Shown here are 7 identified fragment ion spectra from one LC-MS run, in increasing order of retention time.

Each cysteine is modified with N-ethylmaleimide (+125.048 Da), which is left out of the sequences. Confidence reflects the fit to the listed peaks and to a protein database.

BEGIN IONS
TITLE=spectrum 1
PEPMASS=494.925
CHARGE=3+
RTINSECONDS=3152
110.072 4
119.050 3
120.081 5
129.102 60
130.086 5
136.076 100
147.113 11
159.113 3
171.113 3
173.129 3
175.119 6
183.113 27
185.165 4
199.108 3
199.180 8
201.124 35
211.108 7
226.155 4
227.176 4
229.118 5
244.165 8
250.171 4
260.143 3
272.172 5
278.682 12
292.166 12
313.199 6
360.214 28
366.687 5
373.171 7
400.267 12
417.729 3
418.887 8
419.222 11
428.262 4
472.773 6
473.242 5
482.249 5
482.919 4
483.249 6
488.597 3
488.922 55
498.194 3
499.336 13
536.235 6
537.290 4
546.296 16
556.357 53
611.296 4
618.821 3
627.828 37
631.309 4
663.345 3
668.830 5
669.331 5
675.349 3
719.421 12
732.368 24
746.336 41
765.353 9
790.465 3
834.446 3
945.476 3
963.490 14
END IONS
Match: EVYKEDYGVRPK (99%)
Modified residues: none
Bonds covered: 10 of 11
Neutral mass: 1481.753 Da
Peaks accounted for: 129.102 is y1-H2O | 130.086 is y1-NH3 | 136.076 is immonium Y | 147.113 is y1 | 201.124 is a2 | 211.108 is b2-H2O | 226.155 is y2-H2O | 229.118 is b2 | 244.165 is y2 | 250.171 is y4^2 | 278.682 is y5^2 | 292.166 is internal YK | 313.199 is internal GVR | 360.214 is y6^2 | 373.171 is internal KED | 400.267 is y3 | 417.729 is y7^2 | 418.887 is y10^3 | 419.222 is y10^3+i | 473.242 is y8-H2O^2 | 482.249 is y8^2 | 488.922 is p-H2O^3 | 499.336 is y4 | 536.235 is internal YKED | 537.290 is y9-H2O^2 | 546.296 is y9^2 | 556.357 is y5 | 611.296 is b10-H2O^2 | 618.821 is y10-H2O^2 | 627.828 is y10^2 | 631.309 is b5-H2O | 668.830 is b11^2 | 669.331 is b11^2+i | 719.421 is y6 | 746.336 is b6-H2O | 834.446 is y7 | 945.476 is y8-H2O | 963.490 is y8

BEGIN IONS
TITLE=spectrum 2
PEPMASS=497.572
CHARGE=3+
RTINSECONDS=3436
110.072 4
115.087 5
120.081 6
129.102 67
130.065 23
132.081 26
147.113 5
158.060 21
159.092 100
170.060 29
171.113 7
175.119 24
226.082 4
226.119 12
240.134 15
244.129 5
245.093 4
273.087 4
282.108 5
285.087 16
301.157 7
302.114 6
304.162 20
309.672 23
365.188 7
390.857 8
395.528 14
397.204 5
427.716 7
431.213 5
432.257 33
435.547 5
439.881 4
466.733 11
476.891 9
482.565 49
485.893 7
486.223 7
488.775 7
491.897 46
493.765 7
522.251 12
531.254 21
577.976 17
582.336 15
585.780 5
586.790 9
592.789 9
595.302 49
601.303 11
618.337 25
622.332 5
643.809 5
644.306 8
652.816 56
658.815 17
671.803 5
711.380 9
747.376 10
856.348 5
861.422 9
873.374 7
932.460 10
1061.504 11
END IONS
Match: WDKEANEWKER (99%)
Modified residues: none
Bonds covered: 10 of 10
Neutral mass: 1489.694 Da
Peaks accounted for: 159.092 is immonium W | 175.119 is y1 | 244.129 is internal DK | 301.157 is y4-NH3^2 | 302.114 is b2 | 304.162 is y2 | 309.672 is y4^2 | 365.188 is y5-H2O^2 | 397.204 is y9^3 | 431.213 is y6^2 | 432.257 is y3 | 435.547 is y10^3 | 466.733 is y7^2 | 491.897 is p-NH3^3 | 522.251 is y8-H2O^2 | 531.254 is y8^2 | 586.790 is y9-NH3^2 | 595.302 is y9^2 | 618.337 is y4 | 643.809 is y10-H2O^2 | 644.306 is y10-NH3^2 | 652.816 is y10^2 | 747.376 is y5 | 856.348 is b7-NH3 | 861.422 is y6 | 873.374 is b7 | 932.460 is y7 | 1061.504 is y8

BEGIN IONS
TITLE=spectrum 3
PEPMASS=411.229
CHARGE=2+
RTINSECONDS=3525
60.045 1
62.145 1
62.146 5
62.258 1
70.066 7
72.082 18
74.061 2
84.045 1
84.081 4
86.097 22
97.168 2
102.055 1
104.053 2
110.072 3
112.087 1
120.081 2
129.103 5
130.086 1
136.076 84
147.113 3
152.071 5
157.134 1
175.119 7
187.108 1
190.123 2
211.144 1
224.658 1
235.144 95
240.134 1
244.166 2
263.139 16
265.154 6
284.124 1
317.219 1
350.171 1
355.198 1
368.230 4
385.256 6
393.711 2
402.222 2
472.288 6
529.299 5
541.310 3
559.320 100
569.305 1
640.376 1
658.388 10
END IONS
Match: YVSSPLR (95%)
Modified residues: none
Bonds covered: 5 of 6
Neutral mass: 820.443 Da
Peaks accounted for: 60.045 is immonium S | 70.066 is immonium P | 72.082 is immonium V | 86.097 is immonium L/I | 112.087 is immonium R-NH3 | 136.076 is immonium Y | 175.119 is y1 | 187.108 is internal VS | 211.144 is internal PL | 235.144 is a2 | 263.139 is b2 | 350.171 is b3 | 368.230 is y3-NH3 | 385.256 is y3 | 402.222 is p-H2O^2 | 472.288 is y4 | 541.310 is y5-H2O | 559.320 is y5 | 640.376 is y6-H2O | 658.388 is y6

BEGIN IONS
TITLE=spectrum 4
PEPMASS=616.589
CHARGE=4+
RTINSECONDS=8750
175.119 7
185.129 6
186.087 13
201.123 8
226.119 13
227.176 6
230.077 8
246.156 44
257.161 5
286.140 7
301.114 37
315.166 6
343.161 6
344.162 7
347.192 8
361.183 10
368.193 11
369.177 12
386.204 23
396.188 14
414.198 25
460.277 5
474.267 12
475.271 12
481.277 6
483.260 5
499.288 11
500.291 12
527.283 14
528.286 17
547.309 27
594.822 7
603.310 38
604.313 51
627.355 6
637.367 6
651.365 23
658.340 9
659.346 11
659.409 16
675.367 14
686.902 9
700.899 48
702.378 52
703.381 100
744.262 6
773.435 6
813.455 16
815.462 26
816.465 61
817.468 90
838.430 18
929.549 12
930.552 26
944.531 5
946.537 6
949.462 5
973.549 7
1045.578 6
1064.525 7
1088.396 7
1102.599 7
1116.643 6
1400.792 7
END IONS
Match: GGAVGILEKHPELVPQYQSLAEK (90%)
Modified residues: none
Bonds covered: 9 of 22
Neutral mass: 2462.327 Da
Peaks accounted for: 186.087 is b3 | 347.192 is y3 | 460.277 is y4 | 547.309 is y5 | 594.822 is b12^2 | 651.365 is b13^2 | 658.340 is y6-NH3 | 675.367 is y6 | 700.899 is b14^2 | 813.455 is b16^2 | 838.430 is y7 | 944.531 is b10-H2O | 949.462 is y8-NH3 | 1400.792 is b14

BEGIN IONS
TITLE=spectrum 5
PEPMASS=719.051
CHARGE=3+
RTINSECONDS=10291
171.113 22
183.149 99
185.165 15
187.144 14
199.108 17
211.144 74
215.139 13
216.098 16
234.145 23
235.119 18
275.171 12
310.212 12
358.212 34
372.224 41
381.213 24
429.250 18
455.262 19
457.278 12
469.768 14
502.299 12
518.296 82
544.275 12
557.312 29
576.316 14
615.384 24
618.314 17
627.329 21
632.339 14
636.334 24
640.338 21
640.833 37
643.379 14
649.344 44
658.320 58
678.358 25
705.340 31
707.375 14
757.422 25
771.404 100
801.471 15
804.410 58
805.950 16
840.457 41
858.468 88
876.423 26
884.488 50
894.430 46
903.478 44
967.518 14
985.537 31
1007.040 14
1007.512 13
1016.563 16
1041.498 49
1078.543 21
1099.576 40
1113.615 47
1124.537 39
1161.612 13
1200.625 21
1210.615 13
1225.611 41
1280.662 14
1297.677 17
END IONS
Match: KLNTSVGGTPTNTLLNYFSK (99%)
Modified residues: none
Bonds covered: 13 of 19
Neutral mass: 2154.131 Da
Peaks accounted for: 216.098 is internal GGT | 234.145 is y2 | 381.213 is y3 | 457.278 is b4 | 544.275 is y4 | 615.384 is a6 | 627.329 is b13-H2O^2 | 636.334 is b13^2 | 640.338 is y11-H2O^2 | 640.833 is y11-NH3^2 | 643.379 is b6 | 649.344 is y11^2 | 658.320 is y5 | 757.422 is b8 | 771.404 is y6 | 840.457 is b9-H2O | 858.468 is b9 | 884.488 is y7 | 967.518 is y8-H2O | 985.537 is y8 | 1099.576 is y9 | 1200.625 is y10 | 1280.662 is y11-NH3 | 1297.677 is y11

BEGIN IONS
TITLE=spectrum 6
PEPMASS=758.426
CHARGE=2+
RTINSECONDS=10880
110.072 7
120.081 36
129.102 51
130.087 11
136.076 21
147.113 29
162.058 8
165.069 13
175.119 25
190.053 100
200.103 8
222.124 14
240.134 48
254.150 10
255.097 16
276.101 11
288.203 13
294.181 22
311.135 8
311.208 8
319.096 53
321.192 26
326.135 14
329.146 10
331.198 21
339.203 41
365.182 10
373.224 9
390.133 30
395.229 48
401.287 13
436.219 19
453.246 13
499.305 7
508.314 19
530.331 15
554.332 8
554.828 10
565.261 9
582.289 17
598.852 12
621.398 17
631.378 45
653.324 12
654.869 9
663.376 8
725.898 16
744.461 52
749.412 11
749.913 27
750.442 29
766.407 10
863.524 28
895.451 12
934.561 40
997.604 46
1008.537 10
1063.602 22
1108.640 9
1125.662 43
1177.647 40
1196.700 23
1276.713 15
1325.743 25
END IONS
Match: [Gln->pyro-Glu]-QKVNEAIEIITFK (99%)
Modified residues: cyclisation to pyroglutamate on the N-terminus
Bonds covered: 11 of 12
Neutral mass: 1514.837 Da
Peaks accounted for: 120.081 is immonium F | 129.102 is y1-H2O | 130.087 is y1-NH3 | 147.113 is y1 | 222.124 is b2-H2O | 240.134 is b2 | 294.181 is y2 | 311.208 is a3 | 321.192 is b3-H2O | 339.203 is b3 | 395.229 is y3 | 436.219 is b4-NH3 | 453.246 is b4 | 508.314 is y4 | 565.261 is b5-NH3 | 582.289 is b5 | 621.398 is y5 | 653.324 is b6 | 749.913 is p-NH3^2 | 750.442 is y6 | 766.407 is b7 | 863.524 is y7 | 895.451 is b8 | 934.561 is y8 | 1008.537 is b9 | 1063.602 is y9 | 1177.647 is y10 | 1276.713 is y11

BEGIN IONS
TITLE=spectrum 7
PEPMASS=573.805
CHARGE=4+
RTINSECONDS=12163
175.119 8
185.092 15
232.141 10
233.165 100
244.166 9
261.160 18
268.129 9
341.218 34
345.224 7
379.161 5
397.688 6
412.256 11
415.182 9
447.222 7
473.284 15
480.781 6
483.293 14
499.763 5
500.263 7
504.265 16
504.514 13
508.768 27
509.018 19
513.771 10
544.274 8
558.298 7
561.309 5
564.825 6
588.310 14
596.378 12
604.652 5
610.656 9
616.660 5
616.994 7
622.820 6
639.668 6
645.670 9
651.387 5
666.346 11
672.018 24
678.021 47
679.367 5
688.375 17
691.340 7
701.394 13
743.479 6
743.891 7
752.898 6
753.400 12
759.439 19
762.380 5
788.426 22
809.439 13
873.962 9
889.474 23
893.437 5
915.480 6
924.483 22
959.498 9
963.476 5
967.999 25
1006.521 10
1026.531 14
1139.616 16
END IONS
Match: FIPSTEIEHVLHTSLDQIGR (99%)
Modified residues: none
Bonds covered: 17 of 19
Neutral mass: 2291.191 Da
Peaks accounted for: 175.119 is y1 | 185.092 is internal PS | 232.141 is y2 | 233.165 is a2 | 261.160 is b2 | 345.224 is y3 | 415.182 is internal PSTE | 473.284 is y4 | 508.768 is y18^4 | 509.018 is y18^4+i | 513.771 is y9^2 | 561.309 is y10-H2O^2 | 588.310 is y5 | 616.660 is y16^3 | 616.994 is y16^3+i | 645.670 is y17^3 | 678.021 is y18^3 | 679.367 is y12-H2O^2 | 688.375 is y12^2 | 701.394 is y6 | 743.891 is b13-H2O^2 | 752.898 is b13^2 | 788.426 is b7 | 809.439 is y14^2 | 873.962 is y15^2 | 889.474 is y8 | 915.480 is y16-H2O^2 | 924.483 is y16^2 | 967.999 is y17^2 | 1026.531 is y9 | 1139.616 is y10
Likely interfering peptide: SDQTALSFIYLAAPPK (3+, m/z 574.64): 244.166 is y2 | 341.218 is y3 | 412.256 is y4 | 483.293 is y5 | 596.378 is y6 | 759.439 is y7 | 963.476 is b9

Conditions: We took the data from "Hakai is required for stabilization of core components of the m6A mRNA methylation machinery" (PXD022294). The sample was taken from Drosophila melanogaster. Proteins were cut into peptides with trypsin. Spectra from Q Exactive Plus, fragmentation method HCD.